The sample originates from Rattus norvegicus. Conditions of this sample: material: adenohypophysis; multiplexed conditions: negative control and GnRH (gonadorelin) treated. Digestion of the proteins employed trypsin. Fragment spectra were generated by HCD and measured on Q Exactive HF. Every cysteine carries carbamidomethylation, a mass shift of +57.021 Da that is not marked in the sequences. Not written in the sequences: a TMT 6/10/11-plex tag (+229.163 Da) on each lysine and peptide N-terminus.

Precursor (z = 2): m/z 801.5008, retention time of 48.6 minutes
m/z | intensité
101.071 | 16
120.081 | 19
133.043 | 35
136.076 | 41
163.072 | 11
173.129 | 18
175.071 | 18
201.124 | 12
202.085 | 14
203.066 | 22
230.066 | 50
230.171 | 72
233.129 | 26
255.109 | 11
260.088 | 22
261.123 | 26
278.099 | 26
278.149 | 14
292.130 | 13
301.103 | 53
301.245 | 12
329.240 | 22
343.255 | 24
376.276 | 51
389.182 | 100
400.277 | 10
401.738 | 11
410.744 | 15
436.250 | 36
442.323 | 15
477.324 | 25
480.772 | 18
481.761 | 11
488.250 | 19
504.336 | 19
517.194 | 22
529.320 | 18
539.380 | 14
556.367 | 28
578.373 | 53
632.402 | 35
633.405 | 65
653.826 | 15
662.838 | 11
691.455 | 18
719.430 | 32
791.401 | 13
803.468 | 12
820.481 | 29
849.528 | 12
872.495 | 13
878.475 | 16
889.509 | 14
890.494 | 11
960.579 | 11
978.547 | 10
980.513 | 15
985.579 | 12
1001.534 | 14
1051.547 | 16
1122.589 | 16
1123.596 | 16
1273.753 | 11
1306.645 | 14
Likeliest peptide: VAEITELIQK [highly likely, 90%]
Modifications: only the fixed ones; Molecular formula: C67[13C]8H130N14[15N]2O21; Theoretical neutral mass: 1600.9806 Da; Error: +4.1 ppm; Intensity explained: 17%; Bond coverage: 7 of 9; Species: Rattus norvegicus; Residues whose order the peaks leave open: I4-E6
Peak labels:
- immonium Q, 101.07
- tag ion, 230.17
- a1, 301.25
- b1, 329.24
- y1, 376.28
- b2, 400.28
- y2, 504.34
- b3, 529.32
- b6, 872.50
- b7, 985.58
- y9, 1273.75